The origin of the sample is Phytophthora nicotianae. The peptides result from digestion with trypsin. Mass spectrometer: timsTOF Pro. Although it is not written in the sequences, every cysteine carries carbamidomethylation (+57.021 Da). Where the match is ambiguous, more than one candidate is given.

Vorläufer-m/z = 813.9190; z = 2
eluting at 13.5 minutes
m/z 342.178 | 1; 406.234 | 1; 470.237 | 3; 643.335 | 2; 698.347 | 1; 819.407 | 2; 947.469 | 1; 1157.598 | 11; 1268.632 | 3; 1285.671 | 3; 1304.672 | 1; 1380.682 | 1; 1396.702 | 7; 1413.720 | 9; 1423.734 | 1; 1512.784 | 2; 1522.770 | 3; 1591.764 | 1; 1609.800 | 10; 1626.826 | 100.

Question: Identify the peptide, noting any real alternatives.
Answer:
  NVQQPIQHFETSAK - very strong, 99%

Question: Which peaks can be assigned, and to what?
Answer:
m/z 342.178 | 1 [b3]; 406.234 | 1 [y4]; 470.237 | 3 [b4]; 643.335 | 2 [y11++]; 698.347 | 1 [y12-H2O++]; 819.407 | 2 [y7]; 947.469 | 1 [y8]; 1157.598 | 11 [y10]; 1268.632 | 3 [y11-NH3]; 1285.671 | 3 [y11]; 1304.672 | 1 [b11-H2O]; 1380.682 | 1 [n/a]; 1396.702 | 7 [y12-NH3]; 1413.720 | 9 [y12]; 1423.734 | 1 [n/a]; 1512.784 | 2 [y13]; 1522.770 | 3 [n/a]; 1591.764 | 1 [n/a]; 1609.800 | 10 [n/a]; 1626.826 | 100 [p].

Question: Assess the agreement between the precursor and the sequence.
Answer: Computed m/z 813.9154, giving +4.5 ppm error.

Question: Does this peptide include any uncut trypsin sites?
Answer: The peptide contains none.